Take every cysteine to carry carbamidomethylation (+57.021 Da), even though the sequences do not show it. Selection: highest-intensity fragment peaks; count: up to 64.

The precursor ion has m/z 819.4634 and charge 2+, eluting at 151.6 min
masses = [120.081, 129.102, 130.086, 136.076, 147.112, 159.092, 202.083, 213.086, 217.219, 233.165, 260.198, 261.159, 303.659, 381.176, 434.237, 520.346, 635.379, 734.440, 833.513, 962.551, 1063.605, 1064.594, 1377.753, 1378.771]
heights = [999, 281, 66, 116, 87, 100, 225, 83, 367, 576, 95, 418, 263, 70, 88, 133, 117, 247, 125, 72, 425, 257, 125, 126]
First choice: LFSNLTEVVDFLLK 99%
Theoretical neutral mass: 1636.9076 Da
Error: +2.8 ppm
Source protein: Phosphatase (SMU_1747c, Q8DSM9)
Measured neutral mass: 1636.912 Da
Residues the ladder does not order: L1-F2, S3-L5, F11-L12
Ion assignments:
imm. F: 120.081
y1-H2O: 129.102
y1-NH3: 130.086
y1: 147.112
int. SN: 202.083
a2: 233.165
y2: 260.198
b2: 261.159
y4: 520.346
y5: 635.379
y6: 734.440
y7: 833.513
y8: 962.551
y9: 1063.605
y12: 1377.753

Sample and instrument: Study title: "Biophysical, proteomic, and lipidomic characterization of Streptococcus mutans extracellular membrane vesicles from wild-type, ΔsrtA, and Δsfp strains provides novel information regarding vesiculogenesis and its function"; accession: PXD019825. Origin (species): Streptococcus mutans serotype C. Sample details: material: cytoplasmic membrane; medium: Terleckyj defined medium; genotype: wild type. Proteolytic enzyme: trypsin. Spectrometer: Q Exactive HF.